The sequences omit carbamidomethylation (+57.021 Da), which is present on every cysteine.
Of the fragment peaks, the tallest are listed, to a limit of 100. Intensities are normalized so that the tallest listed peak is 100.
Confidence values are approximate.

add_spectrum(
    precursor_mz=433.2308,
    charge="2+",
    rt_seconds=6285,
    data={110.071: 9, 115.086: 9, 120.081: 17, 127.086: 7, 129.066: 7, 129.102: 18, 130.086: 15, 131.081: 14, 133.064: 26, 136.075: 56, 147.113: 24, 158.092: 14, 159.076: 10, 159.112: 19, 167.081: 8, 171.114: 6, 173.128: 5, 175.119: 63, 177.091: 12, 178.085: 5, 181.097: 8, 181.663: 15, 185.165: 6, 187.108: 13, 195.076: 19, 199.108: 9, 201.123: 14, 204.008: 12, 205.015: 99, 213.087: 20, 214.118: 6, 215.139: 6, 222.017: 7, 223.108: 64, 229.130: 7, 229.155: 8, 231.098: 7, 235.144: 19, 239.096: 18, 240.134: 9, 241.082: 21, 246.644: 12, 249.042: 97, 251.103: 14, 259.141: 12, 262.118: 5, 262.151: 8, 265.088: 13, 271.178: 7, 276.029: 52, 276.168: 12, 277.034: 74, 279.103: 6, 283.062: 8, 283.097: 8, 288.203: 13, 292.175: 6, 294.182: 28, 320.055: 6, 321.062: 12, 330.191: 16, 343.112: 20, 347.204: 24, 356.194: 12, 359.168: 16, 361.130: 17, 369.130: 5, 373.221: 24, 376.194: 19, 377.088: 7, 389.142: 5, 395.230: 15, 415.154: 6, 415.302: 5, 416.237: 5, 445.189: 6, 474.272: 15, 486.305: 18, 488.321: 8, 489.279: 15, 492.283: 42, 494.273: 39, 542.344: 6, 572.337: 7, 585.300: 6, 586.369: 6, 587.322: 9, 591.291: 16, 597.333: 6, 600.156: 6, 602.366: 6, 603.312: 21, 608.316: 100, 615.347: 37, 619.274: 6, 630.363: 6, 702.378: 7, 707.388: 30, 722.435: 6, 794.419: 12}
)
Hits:
1. ASVNFATR [secure, 99%]
Theoretical neutral mass: 864.4454 Da; Intensity explained: 21%; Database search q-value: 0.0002; Source protein: Cation-transporting P-type ATPase B (ctpB, P9WPT9); Location: 45-52
Ion assignments:
F immonium: 120.081
a2: 131.081
y1-NH3: 158.092
b2: 159.076
y1: 175.119
b3-H2O: 240.134
y2-NH3: 259.141
y2: 276.168
y3: 347.204
y4: 494.273
y5-NH3: 591.291
y5: 608.316
y6: 707.388
y7: 794.419

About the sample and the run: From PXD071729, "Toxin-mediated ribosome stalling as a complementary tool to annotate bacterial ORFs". Sample: Mycobacterium tuberculosis H37Rv. Proteins were proteolysed with trypsin. What were the spectra measured on? Orbitrap Eclipse.